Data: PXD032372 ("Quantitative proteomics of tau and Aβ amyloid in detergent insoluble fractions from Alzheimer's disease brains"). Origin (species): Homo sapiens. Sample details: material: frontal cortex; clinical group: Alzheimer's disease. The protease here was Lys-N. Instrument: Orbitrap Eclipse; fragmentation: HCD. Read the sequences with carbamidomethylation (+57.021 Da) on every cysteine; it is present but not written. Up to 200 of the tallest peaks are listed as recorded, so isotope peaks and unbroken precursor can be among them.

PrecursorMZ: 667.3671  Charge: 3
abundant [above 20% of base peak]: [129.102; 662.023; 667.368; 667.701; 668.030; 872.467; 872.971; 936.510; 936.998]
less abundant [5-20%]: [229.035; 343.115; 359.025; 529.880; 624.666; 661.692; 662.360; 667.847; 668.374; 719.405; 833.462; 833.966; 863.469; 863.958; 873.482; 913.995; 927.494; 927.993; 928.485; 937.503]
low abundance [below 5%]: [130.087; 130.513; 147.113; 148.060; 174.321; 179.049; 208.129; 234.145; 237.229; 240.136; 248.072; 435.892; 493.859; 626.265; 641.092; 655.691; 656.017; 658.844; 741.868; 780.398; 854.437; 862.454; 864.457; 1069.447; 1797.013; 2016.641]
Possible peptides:
1. KQAILAAQRRGEDVETSK 0.90
PTMs: none
Elemental formula: C83H146N28O29
Precursor mass error: -0.8 ppm
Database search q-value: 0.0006
Protein match: Endothelial differentiation-related factor 1 (EDF1, O60869)
Location: 25-42
Taxon: Homo sapiens
Neutral mass: 1999.079 Da
Peak identities:
ion	m/z
y1-H2O	129.102
y1-NH3	130.087
y1	147.113
y2	234.145
b2-NH3	240.136
y17^3	624.666
prec-NH3^3	661.692
prec-NH3^3+i	662.023
prec-NH3^3+2i	662.360
prec^3	667.368
prec^3+i	667.701
prec^3+2i	668.030
b13^2	719.405
y14^2	780.398
b15^2	833.462
b15^2+i	833.966
y16-H2O^2	863.469
y16-NH3^2	863.958
y16-NH3^2+i	864.457
y16^2	872.467
y16^2+i	872.971
b17^2	927.494
y17-NH3^2	927.993
y17^2	936.510